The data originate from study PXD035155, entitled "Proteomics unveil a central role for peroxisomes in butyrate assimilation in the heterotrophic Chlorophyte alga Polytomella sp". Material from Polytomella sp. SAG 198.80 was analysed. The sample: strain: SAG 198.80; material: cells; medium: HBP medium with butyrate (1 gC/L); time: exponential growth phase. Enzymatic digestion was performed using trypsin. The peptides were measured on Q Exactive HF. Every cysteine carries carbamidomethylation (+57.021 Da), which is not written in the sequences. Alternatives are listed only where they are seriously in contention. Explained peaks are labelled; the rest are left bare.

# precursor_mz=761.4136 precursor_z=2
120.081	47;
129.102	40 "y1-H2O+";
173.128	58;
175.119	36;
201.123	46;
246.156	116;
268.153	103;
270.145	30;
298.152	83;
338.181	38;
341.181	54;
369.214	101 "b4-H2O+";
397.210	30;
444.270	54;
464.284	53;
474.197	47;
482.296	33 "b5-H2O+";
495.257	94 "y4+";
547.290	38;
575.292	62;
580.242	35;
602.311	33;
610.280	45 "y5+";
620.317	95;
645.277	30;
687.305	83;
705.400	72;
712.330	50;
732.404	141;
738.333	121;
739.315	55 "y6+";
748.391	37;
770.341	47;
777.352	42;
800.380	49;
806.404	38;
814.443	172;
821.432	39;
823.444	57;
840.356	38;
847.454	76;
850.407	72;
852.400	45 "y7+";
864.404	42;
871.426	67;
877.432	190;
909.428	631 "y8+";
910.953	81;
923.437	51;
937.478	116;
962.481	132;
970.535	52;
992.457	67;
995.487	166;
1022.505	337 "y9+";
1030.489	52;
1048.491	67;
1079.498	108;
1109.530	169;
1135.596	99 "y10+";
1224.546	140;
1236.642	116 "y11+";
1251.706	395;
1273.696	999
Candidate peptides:
1. ATLTLLGIEDGQYK, 99%
Monoisotopic mass: 1520.8086 Da | Precursor error: +2.6 ppm | Intensity explained: 24% | Backbone bonds with an ion: 8 of 13 | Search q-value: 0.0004 | Neutral mass: 1520.813 Da | Residues whose order the peaks leave open: A1-L3, G11-K14